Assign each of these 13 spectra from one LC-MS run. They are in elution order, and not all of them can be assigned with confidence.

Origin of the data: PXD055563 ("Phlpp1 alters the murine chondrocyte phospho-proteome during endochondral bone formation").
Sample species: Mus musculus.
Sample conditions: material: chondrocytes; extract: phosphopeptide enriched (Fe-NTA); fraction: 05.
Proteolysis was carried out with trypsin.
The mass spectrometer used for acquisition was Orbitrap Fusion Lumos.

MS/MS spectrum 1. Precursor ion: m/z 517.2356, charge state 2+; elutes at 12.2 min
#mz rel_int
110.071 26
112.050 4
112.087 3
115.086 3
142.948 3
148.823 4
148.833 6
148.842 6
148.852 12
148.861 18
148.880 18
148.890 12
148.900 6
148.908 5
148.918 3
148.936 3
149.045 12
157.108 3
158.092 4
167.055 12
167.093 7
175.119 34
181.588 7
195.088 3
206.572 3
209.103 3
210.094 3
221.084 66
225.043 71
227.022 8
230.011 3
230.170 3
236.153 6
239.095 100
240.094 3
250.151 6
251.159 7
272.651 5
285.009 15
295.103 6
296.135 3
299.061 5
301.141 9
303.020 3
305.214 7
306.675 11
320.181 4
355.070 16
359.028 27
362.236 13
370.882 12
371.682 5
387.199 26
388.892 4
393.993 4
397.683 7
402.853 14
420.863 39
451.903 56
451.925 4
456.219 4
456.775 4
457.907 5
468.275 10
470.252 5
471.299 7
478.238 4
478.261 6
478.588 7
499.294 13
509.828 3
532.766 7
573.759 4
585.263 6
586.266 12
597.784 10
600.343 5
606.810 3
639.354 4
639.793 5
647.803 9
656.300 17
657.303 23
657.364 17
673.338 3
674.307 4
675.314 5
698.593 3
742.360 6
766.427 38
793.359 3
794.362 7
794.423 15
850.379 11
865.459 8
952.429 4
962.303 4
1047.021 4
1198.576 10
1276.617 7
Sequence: (+304.21)-GS(+79.97)GASDR
Match confidence: 0.70
Lower-ranked matches: (+304.21)-GSGAS(+79.97)DR [0.20]
These differ only in where the modification sits.
Peak identities (top candidate):
175.119: y_1
657.303: b_4
362.236: b_1
586.266: b_3
305.214: cleaved tag
158.092: y_1-NH3
157.108: y_1-H2O
112.087: immonium R-NH3

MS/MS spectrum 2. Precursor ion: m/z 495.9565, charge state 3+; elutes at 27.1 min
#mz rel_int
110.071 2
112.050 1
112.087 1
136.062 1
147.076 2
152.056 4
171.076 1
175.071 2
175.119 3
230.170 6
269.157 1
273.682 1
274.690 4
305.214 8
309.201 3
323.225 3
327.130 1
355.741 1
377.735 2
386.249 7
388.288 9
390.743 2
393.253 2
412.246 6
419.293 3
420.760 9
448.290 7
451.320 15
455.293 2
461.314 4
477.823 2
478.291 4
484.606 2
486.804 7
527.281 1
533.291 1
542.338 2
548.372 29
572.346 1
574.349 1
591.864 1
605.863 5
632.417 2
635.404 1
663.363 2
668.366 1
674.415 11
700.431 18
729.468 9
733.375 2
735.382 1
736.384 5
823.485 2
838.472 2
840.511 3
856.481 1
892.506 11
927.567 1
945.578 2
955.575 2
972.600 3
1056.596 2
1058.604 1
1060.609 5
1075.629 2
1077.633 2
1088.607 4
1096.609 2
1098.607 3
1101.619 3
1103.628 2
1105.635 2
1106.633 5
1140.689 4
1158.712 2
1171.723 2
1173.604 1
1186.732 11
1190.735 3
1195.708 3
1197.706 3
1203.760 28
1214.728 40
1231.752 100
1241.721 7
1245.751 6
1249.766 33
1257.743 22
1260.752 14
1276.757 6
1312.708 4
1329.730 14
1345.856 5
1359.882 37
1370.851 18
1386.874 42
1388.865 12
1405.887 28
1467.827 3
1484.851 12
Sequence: (+304.21)-RPGRS(+79.97)PK(+304.21)
Match confidence: 0.90
Modifications: a TMTpro tag on the N-terminus, phosphorylation on S5 and a TMTpro tag on K7; Chemical formula: C49[13C]14H111N16[15N]4O18P; Cleavages seen: 4 of 6
Peak identities:
548.372: y_2
451.320: y_1
420.760: b_5-H3PO4(2+)
305.214: cleaved tag
386.249: b_4(2+)
274.690: y_2(2+)
461.314: b_1
309.201: y_3-H3PO4(2+)
840.511: b_5-H3PO4
377.735: b_4-NH3(2+)
112.087: immonium R-NH3
927.567: y_6-H3PO4

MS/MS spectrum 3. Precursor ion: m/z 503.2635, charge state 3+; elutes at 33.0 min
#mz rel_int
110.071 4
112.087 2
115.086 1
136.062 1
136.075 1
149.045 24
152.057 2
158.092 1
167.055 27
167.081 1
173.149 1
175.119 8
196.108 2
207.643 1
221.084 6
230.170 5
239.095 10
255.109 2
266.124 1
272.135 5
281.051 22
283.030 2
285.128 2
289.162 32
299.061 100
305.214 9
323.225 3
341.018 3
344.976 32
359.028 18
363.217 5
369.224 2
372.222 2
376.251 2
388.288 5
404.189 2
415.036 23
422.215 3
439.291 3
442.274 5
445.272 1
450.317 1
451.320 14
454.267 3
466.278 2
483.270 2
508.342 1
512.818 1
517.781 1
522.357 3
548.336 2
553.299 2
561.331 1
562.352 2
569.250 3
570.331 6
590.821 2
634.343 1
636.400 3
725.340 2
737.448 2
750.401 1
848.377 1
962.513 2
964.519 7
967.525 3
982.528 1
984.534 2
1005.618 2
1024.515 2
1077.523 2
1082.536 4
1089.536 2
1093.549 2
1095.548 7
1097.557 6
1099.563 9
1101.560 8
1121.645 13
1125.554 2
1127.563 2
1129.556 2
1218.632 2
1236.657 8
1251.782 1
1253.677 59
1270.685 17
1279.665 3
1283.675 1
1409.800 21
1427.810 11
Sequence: (+304.21)-AS(+79.97)K(+304.21)EDNR
Match confidence: 0.90
Modifications: a TMTpro tag on the N-terminus, phosphorylation on S2 and a TMTpro tag on K3; Chemical formula: C47[13C]14H105N14[15N]4O23P; Cleavages seen: 5 of 6
Peak identities:
289.162: y_2
1121.645: b_5-H3PO4
305.214: cleaved tag
175.119: y_1
272.135: y_2-NH3
439.291: b_3-H3PO4(2+)
404.189: y_3
376.251: b_1
483.270: y_5(2+)
112.087: immonium R-NH3
445.272: b_2-H3PO4
561.331: b_5-H3PO4(2+)
158.092: y_1-NH3
517.781: y_6-H3PO4(2+)

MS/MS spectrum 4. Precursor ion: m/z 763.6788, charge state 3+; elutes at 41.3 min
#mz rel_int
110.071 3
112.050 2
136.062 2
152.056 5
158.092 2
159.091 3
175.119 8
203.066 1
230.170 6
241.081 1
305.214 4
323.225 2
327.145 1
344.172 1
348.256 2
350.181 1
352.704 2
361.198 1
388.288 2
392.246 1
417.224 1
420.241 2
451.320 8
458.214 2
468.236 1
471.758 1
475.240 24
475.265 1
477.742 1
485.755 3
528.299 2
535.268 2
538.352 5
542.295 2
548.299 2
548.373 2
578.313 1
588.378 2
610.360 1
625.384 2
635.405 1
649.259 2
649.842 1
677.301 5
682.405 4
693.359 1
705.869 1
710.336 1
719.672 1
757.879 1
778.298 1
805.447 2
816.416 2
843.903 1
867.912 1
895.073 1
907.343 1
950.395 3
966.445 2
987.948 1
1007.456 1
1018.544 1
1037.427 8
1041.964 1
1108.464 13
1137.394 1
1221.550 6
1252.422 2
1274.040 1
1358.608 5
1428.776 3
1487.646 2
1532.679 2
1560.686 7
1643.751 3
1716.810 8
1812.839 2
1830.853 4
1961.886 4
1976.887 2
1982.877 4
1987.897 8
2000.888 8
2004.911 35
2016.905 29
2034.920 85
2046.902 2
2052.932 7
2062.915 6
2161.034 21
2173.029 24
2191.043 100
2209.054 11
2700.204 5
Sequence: (+304.21)-SS(+79.97)SREHLASGSESDNWR
Match confidence: 0.50
Lower-ranked matches: (+304.21)-SSS(+79.97)REHLASGSESDNWR [0.40]; (+304.21)-S(+79.97)SSREHLASGSESDNWR [0.05]
These differ only in where the modification sits.
Peak identities (top candidate):
475.240: y_3
1108.464: y_10
1716.810: b_14-H3PO4
1037.427: y_9
175.119: y_1
1221.550: y_11
1358.608: y_12
677.301: y_5
1830.853: b_15-H3PO4
305.214: cleaved tag
485.755: b_6-H3PO4(2+)
159.091: immonium W
1643.751: y_14
950.395: y_8
110.071: immonium H
1487.646: y_13
458.214: y_3-NH3
158.092: y_1-NH3
352.704: b_4-H3PO4(2+)
548.299: b_3-H3PO4
542.295: b_7-H3PO4(2+)
649.842: b_10-H3PO4(2+)
693.359: b_11-H3PO4(2+)
361.198: y_2
757.879: b_12-H3PO4(2+)
417.224: b_5-H3PO4(2+)
392.246: b_1
344.172: y_2-NH3

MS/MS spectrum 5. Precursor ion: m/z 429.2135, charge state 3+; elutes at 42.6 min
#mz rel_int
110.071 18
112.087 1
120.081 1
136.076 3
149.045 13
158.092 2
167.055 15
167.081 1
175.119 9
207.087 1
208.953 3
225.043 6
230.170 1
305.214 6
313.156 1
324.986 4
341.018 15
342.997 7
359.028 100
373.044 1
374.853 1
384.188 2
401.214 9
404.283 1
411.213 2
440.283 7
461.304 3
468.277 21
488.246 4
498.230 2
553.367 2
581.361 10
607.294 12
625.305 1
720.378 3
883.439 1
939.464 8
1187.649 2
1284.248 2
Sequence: (+304.21)-YLHS(+79.97)PER
Match confidence: 0.98
Modifications: a TMTpro tag on the N-terminus and phosphorylation on S4; Chemical formula: C48[13C]7H86N13[15N]2O18P; Cleavages seen: 4 of 6
Peak identities:
468.277: b_1
110.071: immonium H
607.294: y_5-H3PO4
581.361: b_2
401.214: y_3
175.119: y_1
440.283: a_1
305.214: cleaved tag
136.076: immonium Y
720.378: y_6-H3PO4
553.367: a_2
384.188: y_3-NH3
158.092: y_1-NH3
112.087: immonium R-NH3

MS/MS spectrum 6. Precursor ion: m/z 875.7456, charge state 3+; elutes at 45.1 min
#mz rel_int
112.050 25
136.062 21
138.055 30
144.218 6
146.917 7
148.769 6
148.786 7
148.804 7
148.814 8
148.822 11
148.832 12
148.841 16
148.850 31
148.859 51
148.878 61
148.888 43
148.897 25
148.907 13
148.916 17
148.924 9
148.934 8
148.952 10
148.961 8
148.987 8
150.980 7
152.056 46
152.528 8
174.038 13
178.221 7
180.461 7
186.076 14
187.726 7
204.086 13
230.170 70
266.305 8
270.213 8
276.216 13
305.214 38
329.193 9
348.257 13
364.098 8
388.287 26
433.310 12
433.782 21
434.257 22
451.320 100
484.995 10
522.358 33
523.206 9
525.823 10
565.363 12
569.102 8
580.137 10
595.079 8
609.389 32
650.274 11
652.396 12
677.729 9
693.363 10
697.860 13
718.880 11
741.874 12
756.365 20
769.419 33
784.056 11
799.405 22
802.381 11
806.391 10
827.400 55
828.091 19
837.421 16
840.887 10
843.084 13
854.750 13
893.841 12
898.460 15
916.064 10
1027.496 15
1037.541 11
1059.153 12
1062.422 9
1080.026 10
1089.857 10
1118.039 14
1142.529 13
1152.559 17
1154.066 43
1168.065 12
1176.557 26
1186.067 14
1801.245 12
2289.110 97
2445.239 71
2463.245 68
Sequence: (+304.21)-EK(+304.21)TM(+15.99)S(+79.97)SDDEEC(+57.02)SAK(+304.21)
Match confidence: 0.55
Lower-ranked matches: (+304.21)-EK(+304.21)TM(+15.99)SS(+79.97)DDEEC(+57.02)SAK(+304.21) [0.30]; (+304.21)-EK(+304.21)T(+79.97)M(+15.99)SSDDEEC(+57.02)SAK(+304.21) [0.15]
These differ only in where the modification sits.
Peak identities (top candidate):
451.320: y_1
305.214: cleaved tag
522.358: y_2
769.419: y_4
609.389: y_3
434.257: b_1
433.782: b_2(2+)
1027.496: y_6
898.460: y_5
1142.529: y_7
843.084: prec-H3PO4(3+)
433.310: y_1-H2O
693.363: b_7-H3PO4(2+)

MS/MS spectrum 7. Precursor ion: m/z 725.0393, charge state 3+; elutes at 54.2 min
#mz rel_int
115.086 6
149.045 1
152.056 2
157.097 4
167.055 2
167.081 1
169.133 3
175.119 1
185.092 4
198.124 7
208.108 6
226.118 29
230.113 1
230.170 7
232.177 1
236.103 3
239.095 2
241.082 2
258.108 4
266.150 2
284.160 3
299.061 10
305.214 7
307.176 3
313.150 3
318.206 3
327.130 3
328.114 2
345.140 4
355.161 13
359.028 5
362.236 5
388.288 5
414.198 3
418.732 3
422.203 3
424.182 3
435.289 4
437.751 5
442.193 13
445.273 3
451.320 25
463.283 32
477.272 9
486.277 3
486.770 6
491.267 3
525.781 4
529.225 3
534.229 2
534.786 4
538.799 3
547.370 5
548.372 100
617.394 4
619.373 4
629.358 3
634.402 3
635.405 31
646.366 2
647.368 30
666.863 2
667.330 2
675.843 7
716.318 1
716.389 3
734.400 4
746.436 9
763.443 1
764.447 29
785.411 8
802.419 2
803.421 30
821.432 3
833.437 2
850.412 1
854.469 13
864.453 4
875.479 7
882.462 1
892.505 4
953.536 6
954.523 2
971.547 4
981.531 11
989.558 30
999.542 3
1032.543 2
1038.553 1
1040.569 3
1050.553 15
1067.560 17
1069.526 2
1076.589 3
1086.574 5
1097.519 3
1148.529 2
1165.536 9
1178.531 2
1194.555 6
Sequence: (+304.21)-GTPSSS(+79.97)PVSPQESPK(+304.21)
Match confidence: 0.98
Modifications: a TMTpro tag on the N-terminus, phosphorylation on S6 and a TMTpro tag on K15; Chemical formula: C78[13C]14H152N19[15N]4O34P; Cleavages seen: 11 of 14
Peak identities:
548.372: y_2
463.283: b_2
635.405: y_3
647.368: b_4
803.421: b_6-H3PO4
989.558: y_6
226.118: internal PQ
764.447: y_4
451.320: y_1
355.161: internal PQE
442.193: internal SPQE
746.436: y_4-H2O
305.214: cleaved tag
875.479: y_5-NH3
198.124: internal PQ-CO
486.770: y_6-NH3(2+)
437.751: y_5-H2O(2+)
362.236: b_1
1086.574: b_9-H3PO4
435.289: a_2
258.108: internal QE
619.373: a_4
892.505: y_5
617.394: y_3-H2O
734.400: b_5
185.092: internal PS
971.547: y_6-H2O
157.097: internal PS-CO
345.140: internal QES
1076.589: y_7
318.206: y_3(2+)
629.358: b_4-H2O
1097.519: b_8
716.389: b_5-H2O
327.130: internal QES-H2O
538.799: y_7(2+)
284.160: internal PVS
486.277: y_6-H2O(2+)
313.150: internal SPQ
445.273: b_2-H2O
999.542: b_8-H3PO4
1069.526: a_8
266.150: internal PVS-H2O
230.113: internal QE-CO
167.081: internal PS-H2O

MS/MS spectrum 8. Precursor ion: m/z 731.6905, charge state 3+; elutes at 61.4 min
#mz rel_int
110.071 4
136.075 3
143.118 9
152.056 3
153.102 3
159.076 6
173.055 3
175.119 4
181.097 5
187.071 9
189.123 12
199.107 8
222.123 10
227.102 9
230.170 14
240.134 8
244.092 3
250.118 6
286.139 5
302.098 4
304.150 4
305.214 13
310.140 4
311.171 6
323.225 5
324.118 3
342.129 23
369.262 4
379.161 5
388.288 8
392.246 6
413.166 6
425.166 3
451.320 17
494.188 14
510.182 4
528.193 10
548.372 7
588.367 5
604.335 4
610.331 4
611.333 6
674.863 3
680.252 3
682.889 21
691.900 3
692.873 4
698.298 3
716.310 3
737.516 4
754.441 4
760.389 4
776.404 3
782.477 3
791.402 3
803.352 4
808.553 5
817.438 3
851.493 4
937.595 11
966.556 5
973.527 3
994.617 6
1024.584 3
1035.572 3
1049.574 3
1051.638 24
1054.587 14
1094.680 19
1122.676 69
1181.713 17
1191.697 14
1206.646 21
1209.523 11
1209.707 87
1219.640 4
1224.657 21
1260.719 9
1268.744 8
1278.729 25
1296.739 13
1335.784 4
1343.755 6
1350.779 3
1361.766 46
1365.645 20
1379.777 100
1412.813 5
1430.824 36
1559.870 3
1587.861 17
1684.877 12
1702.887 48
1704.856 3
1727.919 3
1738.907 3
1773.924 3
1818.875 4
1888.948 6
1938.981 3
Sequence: (+304.21)-K(+304.21)AEGGASST(+79.97)PEDADGI
Match confidence: 0.95
Modifications: a TMTpro tag on the N-terminus, a TMTpro tag on K1 and phosphorylation on T9; Chemical formula: C76[13C]14H148N19[15N]4O37P; Cleavages seen: 12 of 15
Peak identities:
1379.777: b_9-H3PO4
1209.707: b_7
1122.676: b_6
1278.729: b_8-H2O
1051.638: b_5
342.129: internal PED
1094.680: a_6
1181.713: a_7
1191.697: b_7-H2O
1296.739: b_8
305.214: cleaved tag
189.123: y_2
937.595: b_3
528.193: internal PEDAD
1268.744: a_8
413.166: internal PEDA
994.617: b_4
286.139: y_3-H2O
808.553: b_2
304.150: y_3
369.262: b_1(2+)
1818.875: b_12
302.098: internal DAD
737.516: b_1
716.310: y_7
698.298: y_7-H2O
244.092: internal EGG
324.118: internal PED-H2O

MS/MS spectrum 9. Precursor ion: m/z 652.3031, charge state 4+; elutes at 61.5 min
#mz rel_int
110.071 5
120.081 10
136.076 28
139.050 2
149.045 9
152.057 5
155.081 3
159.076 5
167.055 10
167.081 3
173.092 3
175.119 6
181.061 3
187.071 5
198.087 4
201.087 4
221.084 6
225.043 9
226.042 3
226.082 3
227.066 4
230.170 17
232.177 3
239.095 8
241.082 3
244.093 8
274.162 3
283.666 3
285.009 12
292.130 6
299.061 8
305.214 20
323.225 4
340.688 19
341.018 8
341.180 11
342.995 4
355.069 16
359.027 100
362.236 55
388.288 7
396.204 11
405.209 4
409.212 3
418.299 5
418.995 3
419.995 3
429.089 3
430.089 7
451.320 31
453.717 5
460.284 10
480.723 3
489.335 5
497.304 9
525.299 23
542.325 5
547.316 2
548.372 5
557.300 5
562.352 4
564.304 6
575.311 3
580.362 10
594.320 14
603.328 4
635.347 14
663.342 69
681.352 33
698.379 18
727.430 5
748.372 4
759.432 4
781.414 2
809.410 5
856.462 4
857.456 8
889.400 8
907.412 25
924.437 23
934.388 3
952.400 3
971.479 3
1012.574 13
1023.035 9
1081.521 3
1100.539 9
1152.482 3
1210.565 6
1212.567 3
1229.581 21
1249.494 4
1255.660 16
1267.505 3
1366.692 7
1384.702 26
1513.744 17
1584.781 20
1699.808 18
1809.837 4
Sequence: (+304.21)-GYS(+79.97)SQDAEEQDREFEK(+304.21)
Match confidence: 0.70
Lower-ranked matches: (+304.21)-GYSS(+79.97)QDAEEQDREFEK(+304.21) [0.25]
These differ only in where the modification sits.
Peak identities (top candidate):
362.236: b_1
681.352: b_4-H3PO4
451.320: y_1
136.076: immonium Y
1384.702: y_8
525.299: b_2
924.437: b_6-H3PO4
305.214: cleaved tag
1584.781: y_10
1699.808: y_11
1513.744: y_9
1255.660: y_7
594.320: b_3-H3PO4
1012.574: y_5
580.362: y_2
120.081: immonium F
497.304: a_2
1366.692: y_8-H2O
564.304: y_6(2+)
727.430: y_3
809.410: b_5-H3PO4
748.372: y_9-H2O(2+)
562.352: y_2-H2O

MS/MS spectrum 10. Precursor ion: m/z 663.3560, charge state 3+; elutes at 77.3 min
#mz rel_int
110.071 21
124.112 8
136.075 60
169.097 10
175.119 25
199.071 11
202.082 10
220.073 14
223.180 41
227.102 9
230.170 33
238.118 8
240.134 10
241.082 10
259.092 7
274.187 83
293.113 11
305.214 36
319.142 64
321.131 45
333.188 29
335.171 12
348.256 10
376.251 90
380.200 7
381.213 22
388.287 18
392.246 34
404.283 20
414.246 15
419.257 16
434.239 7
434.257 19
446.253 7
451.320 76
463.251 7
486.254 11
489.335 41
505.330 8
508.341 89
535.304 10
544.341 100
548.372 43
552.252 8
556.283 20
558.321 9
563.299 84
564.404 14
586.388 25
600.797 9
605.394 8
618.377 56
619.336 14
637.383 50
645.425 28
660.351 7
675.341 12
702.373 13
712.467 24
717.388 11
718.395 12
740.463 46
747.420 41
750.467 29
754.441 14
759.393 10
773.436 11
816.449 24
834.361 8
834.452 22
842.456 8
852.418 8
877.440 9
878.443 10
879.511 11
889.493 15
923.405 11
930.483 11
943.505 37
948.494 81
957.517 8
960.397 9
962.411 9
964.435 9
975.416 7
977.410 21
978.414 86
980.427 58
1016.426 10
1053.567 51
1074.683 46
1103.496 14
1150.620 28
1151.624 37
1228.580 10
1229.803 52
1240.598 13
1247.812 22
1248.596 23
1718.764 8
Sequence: (+304.21)-APAPVPPGT(+79.97)VTQVDVR
Match confidence: 0.98
Modifications: a TMTpro tag on the N-terminus and phosphorylation on T9; Chemical formula: C79[13C]7H144N21[15N]2O28P; Cleavages seen: 7 of 15
Peak identities:
544.341: b_3
376.251: b_1
274.187: y_2
1053.567: y_10-H3PO4
740.463: b_5
1151.624: y_11-H3PO4 isotope
305.214: cleaved tag
1150.620: y_11-H3PO4
175.119: y_1
712.467: a_5
816.449: y_7
1248.596: y_11
717.388: y_6
348.256: a_1

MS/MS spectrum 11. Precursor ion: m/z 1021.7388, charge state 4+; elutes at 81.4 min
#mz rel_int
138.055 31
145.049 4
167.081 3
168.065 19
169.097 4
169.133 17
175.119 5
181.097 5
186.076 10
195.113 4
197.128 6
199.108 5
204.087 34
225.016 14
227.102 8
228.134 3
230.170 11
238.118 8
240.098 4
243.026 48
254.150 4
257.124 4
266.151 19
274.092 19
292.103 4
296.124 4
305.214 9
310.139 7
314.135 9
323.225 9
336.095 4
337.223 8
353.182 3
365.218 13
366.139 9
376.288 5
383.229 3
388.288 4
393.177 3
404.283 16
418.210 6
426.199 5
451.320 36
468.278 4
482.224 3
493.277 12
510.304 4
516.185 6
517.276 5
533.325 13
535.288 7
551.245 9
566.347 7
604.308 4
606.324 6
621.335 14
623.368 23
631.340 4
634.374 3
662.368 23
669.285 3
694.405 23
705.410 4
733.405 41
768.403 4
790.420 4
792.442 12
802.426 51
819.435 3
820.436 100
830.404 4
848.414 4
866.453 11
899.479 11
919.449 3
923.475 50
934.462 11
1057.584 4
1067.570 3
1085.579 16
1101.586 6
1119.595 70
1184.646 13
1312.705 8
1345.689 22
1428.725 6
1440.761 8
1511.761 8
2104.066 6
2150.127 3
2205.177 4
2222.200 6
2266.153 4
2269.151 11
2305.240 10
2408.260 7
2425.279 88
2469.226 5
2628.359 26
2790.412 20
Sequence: (+304.21)-VEEASPPAVQQPTDPAS(+79.97)PTVATT(+79.97)PEPVGGDAGDK(+304.21)
Match confidence: 0.65
Lower-ranked matches: (+304.21)-VEEASPPAVQQPT(+79.97)DPASPTVATT(+79.97)PEPVGGDAGDK(+304.21) [0.10]; (+304.21)-VEEASPPAVQQPTDPASPT(+79.97)VATT(+79.97)PEPVGGDAGDK(+304.21) [0.10]; (+304.21)-VEEASPPAVQQPTDPASPTVAT(+79.97)T(+79.97)PEPVGGDAGDK(+304.21) [0.05]
These differ only in where the modification sits.
Peak identities (top candidate):
820.436: b_5
1119.595: y_9
802.426: b_5-H2O
923.475: y_7
733.405: b_4
451.320: y_1
694.405: y_4
623.368: y_3
662.368: b_3
1345.689: y_11
266.151: internal PPA
169.133: internal PV-CO
1085.579: b_8
404.283: b_1
621.335: internal PPAVQQ
1184.646: b_9
365.218: internal PPAV
533.325: b_2
493.277: internal PPAVQ
792.442: a_5
899.479: b_6-H2O
866.453: y_6
305.214: cleaved tag
314.135: internal PTD
227.102: internal PE
1440.761: b_11
1312.705: b_10
566.347: y_2
1428.725: y_12-H3PO4
197.128: internal PV
1101.586: y_9-H2O
181.097: internal PT-H2O
426.199: internal PVGGD
376.288: a_1
199.108: internal PT
195.113: internal PP
336.095: internal PAS(+79.97)
1057.584: a_8
257.124: internal QQ
169.097: internal PA
296.124: internal PTD-H2O
705.410: a_4
254.150: internal PVG
353.182: internal ASPP
482.224: internal PTDPA
634.374: a_3
1067.570: b_8-H2O
228.134: internal VQ

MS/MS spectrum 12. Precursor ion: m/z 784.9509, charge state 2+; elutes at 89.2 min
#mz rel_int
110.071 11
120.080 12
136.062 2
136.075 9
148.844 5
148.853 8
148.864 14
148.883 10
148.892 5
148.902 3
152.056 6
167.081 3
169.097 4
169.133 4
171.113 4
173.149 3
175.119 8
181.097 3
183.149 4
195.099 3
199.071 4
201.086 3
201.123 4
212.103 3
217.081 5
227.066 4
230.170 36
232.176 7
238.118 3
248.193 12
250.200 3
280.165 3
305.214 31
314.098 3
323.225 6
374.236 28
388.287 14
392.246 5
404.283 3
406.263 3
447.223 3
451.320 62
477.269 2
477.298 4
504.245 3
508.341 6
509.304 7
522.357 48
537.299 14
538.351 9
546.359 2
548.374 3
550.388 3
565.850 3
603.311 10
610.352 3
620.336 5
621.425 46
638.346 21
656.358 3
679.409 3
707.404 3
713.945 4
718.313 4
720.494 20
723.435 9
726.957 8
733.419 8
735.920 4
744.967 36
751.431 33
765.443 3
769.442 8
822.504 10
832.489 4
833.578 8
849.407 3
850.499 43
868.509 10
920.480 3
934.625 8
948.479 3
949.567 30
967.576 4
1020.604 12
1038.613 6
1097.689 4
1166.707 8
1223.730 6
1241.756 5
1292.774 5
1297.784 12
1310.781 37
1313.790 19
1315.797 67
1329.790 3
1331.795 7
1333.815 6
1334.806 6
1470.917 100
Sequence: (+304.21)-YS(+79.97)LTVAVK(+304.21)
Match confidence: 0.95
Modifications: a TMTpro tag on the N-terminus, phosphorylation on S2 and a TMTpro tag on K8; Chemical formula: C57[13C]14H120N11[15N]4O21P; Cleavages seen: 5 of 7
Peak identities:
451.320: y_1
621.425: y_3
850.499: b_5-H3PO4
751.431: b_4-H3PO4
305.214: cleaved tag
720.494: y_4
537.299: b_2-H3PO4
1020.604: b_7-H3PO4
136.075: immonium Y
934.625: y_6
948.479: b_5
849.407: b_4
920.480: a_5
550.388: y_2

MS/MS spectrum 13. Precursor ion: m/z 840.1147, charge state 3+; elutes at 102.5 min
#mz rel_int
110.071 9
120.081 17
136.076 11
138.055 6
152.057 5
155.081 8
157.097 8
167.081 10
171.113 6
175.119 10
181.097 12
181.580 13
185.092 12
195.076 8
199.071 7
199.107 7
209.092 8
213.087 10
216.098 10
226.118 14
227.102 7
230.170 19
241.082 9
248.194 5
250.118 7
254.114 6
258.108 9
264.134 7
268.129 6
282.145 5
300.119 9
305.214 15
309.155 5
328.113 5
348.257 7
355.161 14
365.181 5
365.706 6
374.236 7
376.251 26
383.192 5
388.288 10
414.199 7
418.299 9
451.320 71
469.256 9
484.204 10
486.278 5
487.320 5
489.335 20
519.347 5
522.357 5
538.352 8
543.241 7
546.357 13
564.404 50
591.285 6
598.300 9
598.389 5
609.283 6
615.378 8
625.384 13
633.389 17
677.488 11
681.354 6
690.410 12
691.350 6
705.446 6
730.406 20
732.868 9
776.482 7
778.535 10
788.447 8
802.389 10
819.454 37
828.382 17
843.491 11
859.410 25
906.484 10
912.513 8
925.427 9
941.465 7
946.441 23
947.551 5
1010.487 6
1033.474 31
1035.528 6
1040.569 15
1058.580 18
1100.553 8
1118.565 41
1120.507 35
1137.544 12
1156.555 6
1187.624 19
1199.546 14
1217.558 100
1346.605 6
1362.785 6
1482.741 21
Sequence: (+304.21)-S(+79.97)LQDLSQPGAEETTLLK(+304.21)
Match confidence: 0.99
Modifications: a TMTpro tag on the N-terminus, phosphorylation on S1 and a TMTpro tag on K17; Chemical formula: C94[13C]14H183N22[15N]4O39P; Cleavages seen: 7 of 16
Peak identities:
451.320: y_1
564.404: y_2
730.406: b_4-H3PO4
1058.580: b_7-H3PO4
828.382: b_4
305.214: cleaved tag
843.491: b_5-H3PO4
677.488: y_3
778.535: y_4
615.378: b_3-H3PO4
941.465: b_5
1156.555: b_7
1362.785: y_10
1010.487: b_6-H2O
487.320: b_2-H3PO4